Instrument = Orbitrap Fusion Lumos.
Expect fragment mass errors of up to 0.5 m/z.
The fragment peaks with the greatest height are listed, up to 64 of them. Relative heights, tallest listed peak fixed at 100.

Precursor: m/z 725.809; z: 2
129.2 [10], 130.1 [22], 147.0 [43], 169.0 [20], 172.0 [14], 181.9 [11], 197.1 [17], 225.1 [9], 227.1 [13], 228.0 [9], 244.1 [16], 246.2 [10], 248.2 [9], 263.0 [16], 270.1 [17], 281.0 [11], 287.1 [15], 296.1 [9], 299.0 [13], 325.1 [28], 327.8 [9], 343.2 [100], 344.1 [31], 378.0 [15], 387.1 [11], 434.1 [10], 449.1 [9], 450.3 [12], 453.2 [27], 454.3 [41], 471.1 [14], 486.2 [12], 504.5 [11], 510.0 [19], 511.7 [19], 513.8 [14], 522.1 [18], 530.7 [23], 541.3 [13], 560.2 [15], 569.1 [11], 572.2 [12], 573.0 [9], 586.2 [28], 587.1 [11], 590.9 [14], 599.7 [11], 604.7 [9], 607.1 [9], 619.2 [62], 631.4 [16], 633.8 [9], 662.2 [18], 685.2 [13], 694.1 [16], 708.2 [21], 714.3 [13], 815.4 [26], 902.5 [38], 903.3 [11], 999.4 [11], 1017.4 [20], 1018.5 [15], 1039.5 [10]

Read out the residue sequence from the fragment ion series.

Given a precursor m/z of 725.809 and a charge of 2+, the neutral mass equals 1449.603 Da.

Reading the y ions from the C-terminus, with water plus a proton (19.018) as the start:
y1 147.0: +128.0 = K/Q
y2 246.2: +99.2 = V
y3 343.2: +97.0 = P
y4 471.1: +127.9 = K/Q
y5 586.2: +115.1 = D
y6 714.3: +128.1 = K/Q
y7 815.4: +101.1 = T
y8 902.5: +87.1 = S
y9 1017.4: +114.9 = D
From the last y ion to the whole peptide (MH+): 433.2 = an unresolved gap

b ions: N-terminus first, starting mass one proton (1.007):
b2 172.0: +171.0 = a gap consistent with G + N
b3 287.1: +115.1 = D
b4 434.1: +147.0 = tentatively F, or M(+15.99)

The steps fix (171.0 Da)D(147.0 Da)DST(K/Q)D(K/Q)PV(K/Q), where a mass stands for residues that they leave open.

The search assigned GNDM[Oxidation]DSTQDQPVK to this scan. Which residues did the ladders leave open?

The gap of 171.0 is GN, calculated 171.064.
The gap of 147.0 is M[Oxidation], calculated 147.035.
Total: 1449.604 Da calculated, 1449.603 Da from the precursor.

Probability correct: 0.99
Identified fragments: y1-NH3 (130.1), y1 (147.0), b2 (172.0), y2 (246.2), b3-NH3 (270.1), b3 (287.1), y3-H2O (325.1), y3 (343.2), b4 (434.1), y4-H2O (453.2), y4-NH3 (454.3), y4 (471.1), y5 (586.2), y5 isotope (587.1), b6-NH3 (619.2), y6 (714.3), y7 (815.4), y8 (902.5), y8 isotope (903.3), y9-H2O (999.4), y9 (1017.4), y9 isotope (1018.5)